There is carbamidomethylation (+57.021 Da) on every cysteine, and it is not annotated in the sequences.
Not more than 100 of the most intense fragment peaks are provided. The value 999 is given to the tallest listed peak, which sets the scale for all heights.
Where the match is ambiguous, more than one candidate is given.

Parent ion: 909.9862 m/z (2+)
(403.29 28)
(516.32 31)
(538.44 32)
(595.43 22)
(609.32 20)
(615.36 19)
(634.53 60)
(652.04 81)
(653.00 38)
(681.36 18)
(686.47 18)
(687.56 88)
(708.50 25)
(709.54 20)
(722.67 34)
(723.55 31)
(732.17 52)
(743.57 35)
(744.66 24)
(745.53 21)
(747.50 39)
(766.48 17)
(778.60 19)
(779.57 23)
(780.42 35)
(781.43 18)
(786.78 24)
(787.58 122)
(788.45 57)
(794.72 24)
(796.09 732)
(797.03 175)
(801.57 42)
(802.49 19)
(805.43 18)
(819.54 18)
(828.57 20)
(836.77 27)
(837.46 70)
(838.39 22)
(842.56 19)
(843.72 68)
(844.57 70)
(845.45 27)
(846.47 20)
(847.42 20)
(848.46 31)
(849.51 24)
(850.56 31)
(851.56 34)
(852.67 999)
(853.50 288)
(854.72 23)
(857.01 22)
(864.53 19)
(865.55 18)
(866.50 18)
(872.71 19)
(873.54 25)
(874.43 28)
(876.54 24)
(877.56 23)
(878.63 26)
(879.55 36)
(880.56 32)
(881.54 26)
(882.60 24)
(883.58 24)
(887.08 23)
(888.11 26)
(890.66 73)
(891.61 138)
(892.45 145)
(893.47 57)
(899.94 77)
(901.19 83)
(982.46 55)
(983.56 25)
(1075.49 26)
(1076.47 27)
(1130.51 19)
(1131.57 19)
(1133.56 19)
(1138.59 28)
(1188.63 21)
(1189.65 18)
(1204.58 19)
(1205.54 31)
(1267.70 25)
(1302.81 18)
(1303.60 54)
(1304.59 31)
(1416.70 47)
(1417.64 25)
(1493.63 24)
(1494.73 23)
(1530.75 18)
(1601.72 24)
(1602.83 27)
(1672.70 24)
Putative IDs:
1. DLPPEERPAAGAVINAAK - 99%
Mods: none
Chemical formula: C79H131N23O26
Theoretical neutral mass: 1817.9636 Da
Error: -3.1 ppm
Intensity explained: 46%
Bonds covered: 14 of 17
Ions assigned:
852.67	y17++
796.09	y16++
901.19	parent-H2O++
837.46	b7
982.46	y11
1303.60	b13
1416.70	b14
743.57	y8
516.32	y5
1304.59	b13 M+1
403.29	y4
1138.59	y12
1602.83	b16 M+1
1076.47	b10
1267.70	y13
1417.64	b14 M+1
983.56	y11 M+1
1493.63	y15
1672.70	b17
1601.72	b16
1494.73	y15 M+1
838.39	b7 M+1
615.36	y6
1204.58	b12
1133.56	b11
1530.75	b15

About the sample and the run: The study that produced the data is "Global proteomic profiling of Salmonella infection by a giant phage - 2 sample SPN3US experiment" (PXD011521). Enzyme: trypsin. The experiment used LTQ Orbitrap Velos as its mass spectrometer. Expect fragment mass errors of up to 0.5 m/z.